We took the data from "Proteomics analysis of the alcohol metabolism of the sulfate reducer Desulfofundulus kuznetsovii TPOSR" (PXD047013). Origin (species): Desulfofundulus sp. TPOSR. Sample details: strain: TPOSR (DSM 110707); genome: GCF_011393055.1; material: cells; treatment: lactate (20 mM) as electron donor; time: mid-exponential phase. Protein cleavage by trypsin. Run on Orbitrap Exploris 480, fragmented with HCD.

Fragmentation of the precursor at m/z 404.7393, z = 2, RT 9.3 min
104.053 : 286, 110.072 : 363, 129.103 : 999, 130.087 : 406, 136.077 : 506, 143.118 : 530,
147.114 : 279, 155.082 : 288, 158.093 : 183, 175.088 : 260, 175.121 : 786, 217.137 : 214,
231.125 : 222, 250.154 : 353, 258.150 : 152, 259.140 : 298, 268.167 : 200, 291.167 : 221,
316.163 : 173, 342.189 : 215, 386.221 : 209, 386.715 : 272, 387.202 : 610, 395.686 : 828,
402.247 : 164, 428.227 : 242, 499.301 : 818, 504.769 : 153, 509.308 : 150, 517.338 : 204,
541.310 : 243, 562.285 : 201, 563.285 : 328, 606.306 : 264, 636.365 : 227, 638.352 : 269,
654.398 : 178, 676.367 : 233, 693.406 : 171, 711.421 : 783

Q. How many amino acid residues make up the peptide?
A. A total of 8 residues.

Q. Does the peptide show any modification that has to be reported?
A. No, none to report.

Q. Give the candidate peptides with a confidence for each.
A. PGILHGSK, 99%

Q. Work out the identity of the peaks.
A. [(110.072, "H immonium"), (129.103, "y1-18"), (130.087, "y1-17"), (147.114, "y1"), (155.082, "b2"), (250.154, "b3-18"), (268.167, "b3"), (291.167, "y3"), (428.227, "y4"), (541.310, "y5"), (654.398, "y6"), (693.406, "y7-18"), (711.421, "y7")]

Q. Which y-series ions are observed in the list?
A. y1, y3, y4, y5, y6 and y7.